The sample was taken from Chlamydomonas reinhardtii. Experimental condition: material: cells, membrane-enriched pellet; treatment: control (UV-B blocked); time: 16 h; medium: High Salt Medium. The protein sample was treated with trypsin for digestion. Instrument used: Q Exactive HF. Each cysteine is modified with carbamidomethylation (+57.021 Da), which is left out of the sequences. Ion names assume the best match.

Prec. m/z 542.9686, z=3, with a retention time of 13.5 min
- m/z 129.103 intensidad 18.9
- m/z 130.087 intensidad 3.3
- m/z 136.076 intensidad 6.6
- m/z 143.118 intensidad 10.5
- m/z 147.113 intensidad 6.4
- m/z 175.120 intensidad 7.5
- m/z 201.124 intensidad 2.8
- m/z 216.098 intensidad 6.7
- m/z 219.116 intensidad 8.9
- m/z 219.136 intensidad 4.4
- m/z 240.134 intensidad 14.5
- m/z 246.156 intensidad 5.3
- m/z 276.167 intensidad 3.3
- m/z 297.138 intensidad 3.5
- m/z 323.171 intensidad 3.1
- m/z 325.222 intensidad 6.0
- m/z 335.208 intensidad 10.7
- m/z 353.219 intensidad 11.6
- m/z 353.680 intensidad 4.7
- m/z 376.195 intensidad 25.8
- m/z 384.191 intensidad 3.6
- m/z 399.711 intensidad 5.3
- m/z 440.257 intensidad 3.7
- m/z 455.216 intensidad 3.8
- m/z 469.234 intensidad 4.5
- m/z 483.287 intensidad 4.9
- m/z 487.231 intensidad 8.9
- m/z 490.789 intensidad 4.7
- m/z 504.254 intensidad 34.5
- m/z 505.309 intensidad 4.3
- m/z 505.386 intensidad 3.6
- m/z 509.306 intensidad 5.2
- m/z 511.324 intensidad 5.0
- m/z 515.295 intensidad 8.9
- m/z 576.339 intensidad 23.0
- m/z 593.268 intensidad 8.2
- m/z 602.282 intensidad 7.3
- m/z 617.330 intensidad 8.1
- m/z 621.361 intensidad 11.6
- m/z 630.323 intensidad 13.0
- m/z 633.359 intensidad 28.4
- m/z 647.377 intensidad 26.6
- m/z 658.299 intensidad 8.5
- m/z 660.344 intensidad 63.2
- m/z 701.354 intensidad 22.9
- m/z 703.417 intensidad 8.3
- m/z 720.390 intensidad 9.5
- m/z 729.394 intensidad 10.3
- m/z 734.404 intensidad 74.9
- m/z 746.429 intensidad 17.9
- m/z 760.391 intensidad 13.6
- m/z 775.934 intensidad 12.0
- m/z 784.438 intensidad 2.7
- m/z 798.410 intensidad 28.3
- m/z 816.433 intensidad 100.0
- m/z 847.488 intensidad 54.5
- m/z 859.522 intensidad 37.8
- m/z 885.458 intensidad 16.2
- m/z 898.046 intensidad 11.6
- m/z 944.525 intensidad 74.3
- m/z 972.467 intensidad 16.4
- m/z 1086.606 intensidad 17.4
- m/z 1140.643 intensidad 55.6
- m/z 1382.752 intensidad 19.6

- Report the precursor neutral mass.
  It comes to 1625.884 Da, via (m/z − 1.00728) × 3.

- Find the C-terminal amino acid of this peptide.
  Arginine [R].

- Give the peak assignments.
  175.120: y1, 376.195: y4, 504.254: y5, 660.344: y7, 816.433: y9, 944.525: y10, 1140.643: y12, 487.231: y5-NH3, 399.711: y9-H2O++, 720.390: y15-NH3++, 143.118: a2, 216.098: internal-TN, 325.222: internal-PVK

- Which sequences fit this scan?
  GLTNTPVKGVGVQGGSR
Chance of being right: 99%